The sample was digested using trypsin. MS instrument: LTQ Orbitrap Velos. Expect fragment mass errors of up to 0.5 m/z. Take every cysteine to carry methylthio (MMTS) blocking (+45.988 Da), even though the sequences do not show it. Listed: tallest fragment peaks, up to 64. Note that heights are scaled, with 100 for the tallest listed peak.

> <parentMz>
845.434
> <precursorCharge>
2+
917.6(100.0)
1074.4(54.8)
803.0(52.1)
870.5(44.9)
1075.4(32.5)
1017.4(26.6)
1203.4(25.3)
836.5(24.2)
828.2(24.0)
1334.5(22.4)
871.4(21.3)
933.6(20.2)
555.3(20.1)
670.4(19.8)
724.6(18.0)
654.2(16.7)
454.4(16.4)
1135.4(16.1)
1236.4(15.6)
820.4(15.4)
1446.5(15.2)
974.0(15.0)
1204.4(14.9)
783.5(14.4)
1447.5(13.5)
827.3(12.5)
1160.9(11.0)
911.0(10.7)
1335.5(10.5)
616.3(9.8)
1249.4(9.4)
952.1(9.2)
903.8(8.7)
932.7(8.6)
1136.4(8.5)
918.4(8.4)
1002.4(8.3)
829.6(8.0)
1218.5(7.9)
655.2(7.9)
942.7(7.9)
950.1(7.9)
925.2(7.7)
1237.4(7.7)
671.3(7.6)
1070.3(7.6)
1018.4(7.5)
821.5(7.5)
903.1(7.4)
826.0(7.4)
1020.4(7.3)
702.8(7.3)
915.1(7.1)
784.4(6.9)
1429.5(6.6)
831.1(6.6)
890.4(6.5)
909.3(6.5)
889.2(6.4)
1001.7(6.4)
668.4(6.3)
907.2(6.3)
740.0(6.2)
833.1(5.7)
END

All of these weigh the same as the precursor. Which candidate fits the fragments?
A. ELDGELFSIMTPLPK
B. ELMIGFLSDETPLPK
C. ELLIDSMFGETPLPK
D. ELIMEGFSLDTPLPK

Best fit: D
Number of matched b and y ions: 7 for A, 8 for B, 9 for C and 17 for D.

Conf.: strong
Assigned peaks:
y(5) 555.3
b(5) 616.3
y(6) 670.4
y(6) iso1 671.3
y(7) 783.5
y(7) iso1 784.4
b(7) 820.4
b(7) iso1 821.5
precursor-H2O^2+ 836.5
y(8) 870.5
y(8) iso1 871.4
b(8)-H2O 889.2
b(8) 907.2
b(9)-H2O 1002.4
y(9) 1017.4
y(9) iso1 1018.4
b(9) 1020.4
y(10) 1074.4
y(10) iso1 1075.4
b(10) 1135.4
b(10) iso1 1136.4
y(11) 1203.4
y(11) iso1 1204.4
b(11)-H2O 1218.5
b(11) 1236.4
b(11) iso1 1237.4
y(12) 1334.5
y(12) iso1 1335.5
b(13) 1446.5